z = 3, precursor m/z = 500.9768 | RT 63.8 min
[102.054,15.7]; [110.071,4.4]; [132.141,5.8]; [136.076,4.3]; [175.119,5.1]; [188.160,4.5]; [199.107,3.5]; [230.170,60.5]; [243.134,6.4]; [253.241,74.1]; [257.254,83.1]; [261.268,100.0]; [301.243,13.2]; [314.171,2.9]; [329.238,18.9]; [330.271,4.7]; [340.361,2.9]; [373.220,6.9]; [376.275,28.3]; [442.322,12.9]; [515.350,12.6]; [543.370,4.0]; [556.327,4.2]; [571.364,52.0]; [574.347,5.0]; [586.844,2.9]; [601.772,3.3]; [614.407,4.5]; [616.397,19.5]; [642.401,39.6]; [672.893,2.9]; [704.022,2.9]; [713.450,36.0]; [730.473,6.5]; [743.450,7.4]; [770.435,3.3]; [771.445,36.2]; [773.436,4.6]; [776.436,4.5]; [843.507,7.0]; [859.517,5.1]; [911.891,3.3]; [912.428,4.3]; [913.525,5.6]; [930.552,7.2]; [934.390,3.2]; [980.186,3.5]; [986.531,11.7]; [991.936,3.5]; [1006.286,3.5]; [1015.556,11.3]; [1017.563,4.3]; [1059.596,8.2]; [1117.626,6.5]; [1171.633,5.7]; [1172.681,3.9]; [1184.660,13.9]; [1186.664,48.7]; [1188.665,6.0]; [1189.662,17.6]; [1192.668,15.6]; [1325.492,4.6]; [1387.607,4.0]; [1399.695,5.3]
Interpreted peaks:
- immonium E, 102.05
- whole tag, 230.17
- a1, 301.24
- internal-IEA, 314.17
- b1, 329.24
- y1, 376.28
- b2, 442.32
- y2-NH3, 515.35
- a3, 543.37
- b3, 571.36
- y8++, 586.84
- a4, 614.41
- y3-NH3, 616.40
- b4, 642.40
- y4-NH3, 713.45
- y4, 730.47
- a5, 743.45
- b5, 771.45
- y5, 859.52
- y6-NH3, 913.53
- y6, 930.55
- y7, 1059.60
- y8, 1172.68
Leading candidate: [+229.1629]-VIEAEPTRK[+229.1629]
Confidence: 99%
Elemental formula: C61[13C]8H119N15[15N]2O19
Bonds covered: 6 of 8
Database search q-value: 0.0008
Organism: Mytilus galloprovincialis
Stretches of unproven order: P6-R8

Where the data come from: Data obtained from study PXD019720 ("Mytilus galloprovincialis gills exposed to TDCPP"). This one is from Mytilus galloprovincialis. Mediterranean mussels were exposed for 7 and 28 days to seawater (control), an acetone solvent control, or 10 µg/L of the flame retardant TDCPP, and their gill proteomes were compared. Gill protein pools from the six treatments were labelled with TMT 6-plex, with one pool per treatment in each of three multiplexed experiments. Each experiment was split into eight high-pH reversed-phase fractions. Sample conditions: run type: fraction series; material: gills; mixed conditions: control, solvent control (acetone) and TDCPP 10 µg/L at 7 and 28 days; extract: high pH reversed-phase peptide fraction; fraction: fraction 4. enzyme=trypsin. Instrument | LTQ Orbitrap Elite.